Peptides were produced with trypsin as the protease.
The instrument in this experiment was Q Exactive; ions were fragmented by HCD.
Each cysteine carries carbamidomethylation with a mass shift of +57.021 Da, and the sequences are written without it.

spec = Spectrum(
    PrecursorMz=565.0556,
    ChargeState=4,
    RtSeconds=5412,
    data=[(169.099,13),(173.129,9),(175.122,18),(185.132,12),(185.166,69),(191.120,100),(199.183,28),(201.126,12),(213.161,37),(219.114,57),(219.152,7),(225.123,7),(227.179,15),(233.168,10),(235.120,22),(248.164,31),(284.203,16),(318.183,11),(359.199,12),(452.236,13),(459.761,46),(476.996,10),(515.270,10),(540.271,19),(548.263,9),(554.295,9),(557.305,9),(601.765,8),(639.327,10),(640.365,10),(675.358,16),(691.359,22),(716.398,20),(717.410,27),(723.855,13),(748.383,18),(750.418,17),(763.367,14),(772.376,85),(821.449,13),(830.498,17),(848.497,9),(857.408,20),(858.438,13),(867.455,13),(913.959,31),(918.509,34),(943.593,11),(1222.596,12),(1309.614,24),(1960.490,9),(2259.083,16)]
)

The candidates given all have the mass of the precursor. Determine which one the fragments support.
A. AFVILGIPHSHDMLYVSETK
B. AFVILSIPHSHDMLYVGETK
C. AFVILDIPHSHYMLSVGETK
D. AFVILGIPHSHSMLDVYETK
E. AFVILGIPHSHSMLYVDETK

AFVILGIPHSHSMLDVYETK, candidate D. Matched ions (b and y): 8 for A, 5 for B, 5 for C, 11 for D and 9 for E.

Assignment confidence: secure
Peak labels: 248.16 = y2, 540.27 = y4, 639.33 = y5, 867.46 = y7, 1222.60 = y10, 1309.61 = y11, 772.38 = y13++, 857.41 = y15++, 913.96 = y16++, 219.11 = b2, 318.18 = b3, 359.20 = y3-H2O, 763.37 = y13-H2O++, 191.12 = a2, 185.17 = int. VI-CO, 213.16 = int. VI, 235.12 = int. PH